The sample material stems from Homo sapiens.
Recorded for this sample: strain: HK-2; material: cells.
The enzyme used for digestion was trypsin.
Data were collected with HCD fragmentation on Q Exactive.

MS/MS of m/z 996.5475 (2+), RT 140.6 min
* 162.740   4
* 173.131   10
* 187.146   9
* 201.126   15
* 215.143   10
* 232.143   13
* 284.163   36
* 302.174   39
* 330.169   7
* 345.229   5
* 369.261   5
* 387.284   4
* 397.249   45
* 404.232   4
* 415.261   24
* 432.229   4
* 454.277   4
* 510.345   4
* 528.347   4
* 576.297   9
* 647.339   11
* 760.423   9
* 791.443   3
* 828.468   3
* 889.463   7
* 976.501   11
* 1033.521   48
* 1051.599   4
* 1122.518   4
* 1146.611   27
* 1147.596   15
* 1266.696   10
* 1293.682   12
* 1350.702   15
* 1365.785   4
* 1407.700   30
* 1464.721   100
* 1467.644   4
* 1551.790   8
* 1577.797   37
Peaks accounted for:
ion	m/z
y2 +GR	232.143
y3 +L	345.229
y5 +C[Carbamidomethyl]A	576.297
y6 +A	647.339
y7 +L	760.423
y8 +E	889.463
y9 +S	976.501
y10 +G	1033.521
y11 +L	1146.611
y12 +F	1293.682
y13 +G	1350.702
y14 +G	1407.700
y15 +G	1464.721
b2 +SI	201.126
b3 +T	302.174
b4 +I	415.261
b5 +I	528.347
b3-H2O	284.163
b4-H2O	397.249
b9-H2O	828.468
a2	173.131
int. IT-CO	187.146
int. IT	215.143
int. SEL	330.169
What it could be:
1) SITIIGGGFLGSELAC[Carbamidomethyl]ALGR: near certain
Mods: carbamidomethylation on C16
Elemental formula: C87H146N24O27S
Monoisotopic mass: 1991.0510 Da
Backbone bonds with an ion: 16 of 19
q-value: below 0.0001